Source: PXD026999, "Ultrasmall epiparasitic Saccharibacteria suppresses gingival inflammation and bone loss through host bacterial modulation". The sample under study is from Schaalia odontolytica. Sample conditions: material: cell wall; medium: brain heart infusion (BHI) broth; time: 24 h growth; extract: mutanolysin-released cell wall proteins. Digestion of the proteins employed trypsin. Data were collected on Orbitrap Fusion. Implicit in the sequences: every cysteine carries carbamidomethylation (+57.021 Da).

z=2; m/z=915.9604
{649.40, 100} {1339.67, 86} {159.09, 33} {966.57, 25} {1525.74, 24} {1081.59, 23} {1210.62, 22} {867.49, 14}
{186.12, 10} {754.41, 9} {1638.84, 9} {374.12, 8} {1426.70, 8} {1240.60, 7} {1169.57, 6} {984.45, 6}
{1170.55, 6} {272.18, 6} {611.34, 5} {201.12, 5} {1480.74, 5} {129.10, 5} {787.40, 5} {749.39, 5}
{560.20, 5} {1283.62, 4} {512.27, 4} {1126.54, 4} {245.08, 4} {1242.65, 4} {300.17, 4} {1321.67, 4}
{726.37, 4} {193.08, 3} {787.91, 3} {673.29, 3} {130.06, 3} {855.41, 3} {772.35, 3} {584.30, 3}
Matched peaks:
159.09 immonium W
186.12 int(GK)
193.08 y_2
201.12 int(LS)
245.08 int(DE)
272.18 int(WL-CO)
300.17 int(WL)
374.12 int(DEE)
512.27 int(PATEL)
560.20 int(DEEW)
611.34 int(PATELV)
754.41 b_8
867.49 b_9
966.57 b_10
1081.59 b_11
1210.62 b_12
1321.67 b_13-H2O
1339.67 b_13
1525.74 b_14
1638.84 b_15
Likeliest peptide: VAGKPATELVDEEWLSS
ID confidence: 99%
Mass error: +0.8 ppm
Explained intensity: 62%
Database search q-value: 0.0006
Observed mass: 1829.906 Da
Residues whose order the peaks leave open: V1-E8